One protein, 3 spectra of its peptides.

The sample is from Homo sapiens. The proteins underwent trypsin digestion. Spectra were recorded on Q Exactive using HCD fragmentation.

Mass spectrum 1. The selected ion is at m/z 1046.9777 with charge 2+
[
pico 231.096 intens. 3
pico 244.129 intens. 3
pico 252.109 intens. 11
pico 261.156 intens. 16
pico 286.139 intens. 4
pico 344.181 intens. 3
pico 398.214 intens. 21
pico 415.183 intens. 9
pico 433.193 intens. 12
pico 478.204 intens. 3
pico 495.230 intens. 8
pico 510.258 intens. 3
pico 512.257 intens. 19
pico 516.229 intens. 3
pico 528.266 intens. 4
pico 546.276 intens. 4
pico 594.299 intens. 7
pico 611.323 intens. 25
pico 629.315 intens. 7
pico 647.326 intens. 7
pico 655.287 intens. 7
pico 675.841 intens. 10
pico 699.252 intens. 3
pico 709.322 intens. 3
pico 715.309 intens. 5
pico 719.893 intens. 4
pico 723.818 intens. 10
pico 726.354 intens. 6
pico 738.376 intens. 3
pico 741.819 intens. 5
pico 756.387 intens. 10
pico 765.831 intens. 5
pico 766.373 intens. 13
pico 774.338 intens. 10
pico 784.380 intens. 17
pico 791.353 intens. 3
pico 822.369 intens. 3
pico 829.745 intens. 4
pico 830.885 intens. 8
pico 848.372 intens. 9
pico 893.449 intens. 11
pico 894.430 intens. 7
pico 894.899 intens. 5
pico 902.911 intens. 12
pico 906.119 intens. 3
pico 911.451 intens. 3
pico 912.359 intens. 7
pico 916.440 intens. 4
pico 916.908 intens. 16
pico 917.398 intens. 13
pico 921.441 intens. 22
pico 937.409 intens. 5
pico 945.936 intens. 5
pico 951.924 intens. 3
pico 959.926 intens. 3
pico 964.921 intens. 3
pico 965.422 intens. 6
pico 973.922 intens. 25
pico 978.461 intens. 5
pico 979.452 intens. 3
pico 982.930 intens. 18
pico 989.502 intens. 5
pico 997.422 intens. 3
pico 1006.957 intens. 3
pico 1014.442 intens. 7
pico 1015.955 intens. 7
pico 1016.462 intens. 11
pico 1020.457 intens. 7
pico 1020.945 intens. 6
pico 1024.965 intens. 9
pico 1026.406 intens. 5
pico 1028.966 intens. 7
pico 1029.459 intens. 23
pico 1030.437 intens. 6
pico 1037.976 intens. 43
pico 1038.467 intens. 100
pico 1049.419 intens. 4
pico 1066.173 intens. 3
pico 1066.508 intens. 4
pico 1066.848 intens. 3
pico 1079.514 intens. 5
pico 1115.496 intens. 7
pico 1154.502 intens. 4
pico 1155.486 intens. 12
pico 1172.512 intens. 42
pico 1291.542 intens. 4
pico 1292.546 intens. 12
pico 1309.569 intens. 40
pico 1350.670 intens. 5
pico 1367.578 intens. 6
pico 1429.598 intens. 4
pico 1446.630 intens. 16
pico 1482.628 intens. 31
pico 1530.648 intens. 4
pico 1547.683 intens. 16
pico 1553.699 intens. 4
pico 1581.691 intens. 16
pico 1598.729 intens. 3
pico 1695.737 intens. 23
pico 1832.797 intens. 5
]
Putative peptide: TTTEITHHGTC(cam)QDVNHNK (confidence 0.99)
Marked peaks: TE internal (231.096), y2-NH3 (244.129), NH internal (252.109), y2 (261.156), b3-H2O (286.139), TEI internal (344.181), y3 (398.214), b4-H2O (415.183), b4 (433.193), y4-NH3 (495.230), y4 (512.257), b5-H2O (528.266), b5 (546.276), y5-NH3 (594.299), y5 (611.323), b6-H2O (629.315), b6 (647.326), y11²⁺ (655.287), y6-NH3 (709.322), y12-NH3²⁺ (715.309), y12²⁺ (723.818), y6 (726.354), b13²⁺ (741.819), a7 (756.387), y13-NH3²⁺ (765.831), b7-H2O (766.373), y13²⁺ (774.338), b7 (784.380), b14²⁺ (791.353), y14-NH3²⁺ (822.369), y14²⁺ (830.885), b15²⁺ (848.372), a8 (893.449), b16²⁺ (916.908), b8 (921.441), y16-NH3²⁺ (937.409), y16²⁺ (945.936), b17-H2O²⁺ (964.921), b17-H2O²⁺ iso1 (965.422), b17²⁺ (973.922), b9 (978.461), y8-NH3 (997.422), y8 (1014.442), precursor-H2O²⁺ (1037.976), precursor-NH3²⁺ (1038.467), b10 (1079.514), y9 (1115.496), y10-H2O (1154.502), y10-NH3 (1155.486), y10 (1172.512), y11-NH3 (1292.546), y11 (1309.569), y12-NH3 (1429.598), y12 (1446.630), b13 (1482.628), y13-NH3 (1530.648), y13 (1547.683), a14 (1553.699), b14 (1581.691), b15 (1695.737), b16 (1832.797)

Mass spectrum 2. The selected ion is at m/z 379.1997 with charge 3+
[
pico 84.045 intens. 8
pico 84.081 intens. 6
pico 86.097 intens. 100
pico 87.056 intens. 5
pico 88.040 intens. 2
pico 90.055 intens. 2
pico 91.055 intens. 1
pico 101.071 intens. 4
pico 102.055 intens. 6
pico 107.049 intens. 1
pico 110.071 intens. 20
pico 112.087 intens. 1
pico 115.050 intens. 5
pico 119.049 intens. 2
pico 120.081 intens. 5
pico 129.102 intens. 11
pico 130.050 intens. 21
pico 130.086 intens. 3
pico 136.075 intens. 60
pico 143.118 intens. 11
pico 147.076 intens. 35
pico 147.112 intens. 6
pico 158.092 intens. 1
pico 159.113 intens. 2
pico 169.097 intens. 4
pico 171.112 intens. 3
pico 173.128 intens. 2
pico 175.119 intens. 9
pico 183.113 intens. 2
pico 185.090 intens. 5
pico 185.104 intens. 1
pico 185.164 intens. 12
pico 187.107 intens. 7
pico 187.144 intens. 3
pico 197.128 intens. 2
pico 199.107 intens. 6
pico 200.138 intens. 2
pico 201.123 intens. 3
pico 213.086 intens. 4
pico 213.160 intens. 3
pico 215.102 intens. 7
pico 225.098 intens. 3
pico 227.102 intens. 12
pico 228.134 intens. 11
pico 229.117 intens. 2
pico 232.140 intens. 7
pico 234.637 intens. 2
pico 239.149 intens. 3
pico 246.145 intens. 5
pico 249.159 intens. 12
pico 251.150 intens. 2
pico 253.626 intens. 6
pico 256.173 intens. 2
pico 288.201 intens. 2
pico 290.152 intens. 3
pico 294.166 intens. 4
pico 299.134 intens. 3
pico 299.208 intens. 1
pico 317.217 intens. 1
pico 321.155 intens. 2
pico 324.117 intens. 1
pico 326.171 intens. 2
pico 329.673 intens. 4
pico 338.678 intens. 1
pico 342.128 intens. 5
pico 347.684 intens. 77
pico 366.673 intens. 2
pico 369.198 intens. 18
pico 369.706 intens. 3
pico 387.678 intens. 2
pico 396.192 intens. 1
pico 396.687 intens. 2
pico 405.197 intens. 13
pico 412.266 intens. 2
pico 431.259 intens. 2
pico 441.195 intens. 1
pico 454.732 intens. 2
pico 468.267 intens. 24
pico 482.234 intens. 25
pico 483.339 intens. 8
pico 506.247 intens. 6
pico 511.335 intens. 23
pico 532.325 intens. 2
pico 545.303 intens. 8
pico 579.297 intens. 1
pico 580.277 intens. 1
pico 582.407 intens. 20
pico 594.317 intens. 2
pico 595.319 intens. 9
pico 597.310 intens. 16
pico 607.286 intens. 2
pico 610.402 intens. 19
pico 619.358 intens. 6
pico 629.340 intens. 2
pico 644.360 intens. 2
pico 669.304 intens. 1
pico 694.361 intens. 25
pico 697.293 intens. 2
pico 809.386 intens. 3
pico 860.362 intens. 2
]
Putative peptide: GGLVDPEVHGR (confidence 0.99)
Marked peaks: imm(E-H2O) (84.045), imm(L/I) (86.097), a2 (87.056), imm(D) (88.040), imm(E) (102.055), imm(H) (110.071), imm(R-NH3) (112.087), b2 (115.050), GL-CO internal (143.118), y1-NH3 (158.092), GL internal (171.112), y1 (175.119), DP-CO internal (185.090), y3²⁺ (185.104), LV-CO internal (185.164), VD-CO internal (187.107), PE-CO internal (199.107), a3 (200.138), EV-CO internal (201.123), DP internal (213.086), LV internal (213.160), VD internal (215.102), PE internal (227.102), b3 (228.134), EV internal (229.117), y2 (232.140), y4²⁺ (234.637), y5-H2O²⁺ (290.152), DPE-H2O internal (324.117), PEV internal (326.171), y6-H2O²⁺ (338.678), DPE internal (342.128), y6²⁺ (347.684), y3 (369.198), y7-H2O²⁺ (396.192), y7-NH3²⁺ (396.687), y7²⁺ (405.197), VDPE internal (441.195), y8²⁺ (454.732), y4 (468.267), y5-H2O (579.297), y5-NH3 (580.277), y5 (597.310), y6 (694.361), y7 (809.386)

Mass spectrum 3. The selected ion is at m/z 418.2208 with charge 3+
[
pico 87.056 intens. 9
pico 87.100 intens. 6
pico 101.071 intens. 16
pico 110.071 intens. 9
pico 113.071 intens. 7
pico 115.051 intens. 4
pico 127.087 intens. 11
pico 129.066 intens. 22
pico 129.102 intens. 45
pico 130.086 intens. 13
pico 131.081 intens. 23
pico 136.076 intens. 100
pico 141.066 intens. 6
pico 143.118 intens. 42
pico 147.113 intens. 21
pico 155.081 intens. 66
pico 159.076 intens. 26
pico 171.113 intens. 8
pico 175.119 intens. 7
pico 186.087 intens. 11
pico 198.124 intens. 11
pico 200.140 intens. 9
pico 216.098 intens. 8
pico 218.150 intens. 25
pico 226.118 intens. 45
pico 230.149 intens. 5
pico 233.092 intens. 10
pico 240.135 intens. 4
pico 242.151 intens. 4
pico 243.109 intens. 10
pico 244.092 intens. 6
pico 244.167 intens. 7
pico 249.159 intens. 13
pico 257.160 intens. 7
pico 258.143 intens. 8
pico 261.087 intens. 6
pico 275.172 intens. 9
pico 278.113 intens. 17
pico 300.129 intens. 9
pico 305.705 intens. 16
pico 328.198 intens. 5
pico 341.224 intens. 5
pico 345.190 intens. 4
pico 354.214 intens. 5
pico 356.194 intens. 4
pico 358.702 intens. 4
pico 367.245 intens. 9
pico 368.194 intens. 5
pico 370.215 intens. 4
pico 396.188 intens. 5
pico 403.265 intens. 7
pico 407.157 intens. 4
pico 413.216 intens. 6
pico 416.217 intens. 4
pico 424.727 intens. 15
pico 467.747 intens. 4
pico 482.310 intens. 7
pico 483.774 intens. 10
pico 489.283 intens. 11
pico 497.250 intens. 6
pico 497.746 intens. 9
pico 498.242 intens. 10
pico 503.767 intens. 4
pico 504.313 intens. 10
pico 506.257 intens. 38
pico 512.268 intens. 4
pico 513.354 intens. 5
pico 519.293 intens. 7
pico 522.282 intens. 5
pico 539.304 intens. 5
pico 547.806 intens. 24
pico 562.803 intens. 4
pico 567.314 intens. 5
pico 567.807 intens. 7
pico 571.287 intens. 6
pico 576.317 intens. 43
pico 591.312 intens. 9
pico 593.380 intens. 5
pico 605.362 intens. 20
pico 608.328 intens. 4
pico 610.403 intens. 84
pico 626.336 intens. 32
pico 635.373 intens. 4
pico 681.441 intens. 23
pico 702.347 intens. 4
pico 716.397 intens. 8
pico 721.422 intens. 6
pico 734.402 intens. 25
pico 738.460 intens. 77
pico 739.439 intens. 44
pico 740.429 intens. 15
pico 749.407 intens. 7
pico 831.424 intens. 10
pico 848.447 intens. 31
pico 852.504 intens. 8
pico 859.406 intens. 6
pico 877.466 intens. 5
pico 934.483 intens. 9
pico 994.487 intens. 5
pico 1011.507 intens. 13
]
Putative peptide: AGIYNETTKQK (confidence 0.99)
Marked peaks: imm(N) (87.056), a2 (101.071), b2 (129.066), y1-H2O (129.102), y1-NH3 (130.086), imm(Y) (136.076), y1 (147.113), b3 (242.151), y2-H2O (257.160), y2-NH3 (258.143), y2 (275.172), y6-H2O²⁺ (358.702), y3 (403.265), YNE internal (407.157), y7-NH3²⁺ (416.217), y7²⁺ (424.727), y8-H2O²⁺ (497.250), y8-NH3²⁺ (497.746), y4 (504.313), y8²⁺ (506.257), y9²⁺ (562.803), y10²⁺ (591.312), y5 (605.362), y6-H2O (716.397), y6 (734.402), y7-NH3 (831.424), y7 (848.447), y8-NH3 (994.487), y8 (1011.507)

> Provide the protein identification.
Desmoplakin (DSP, P15924).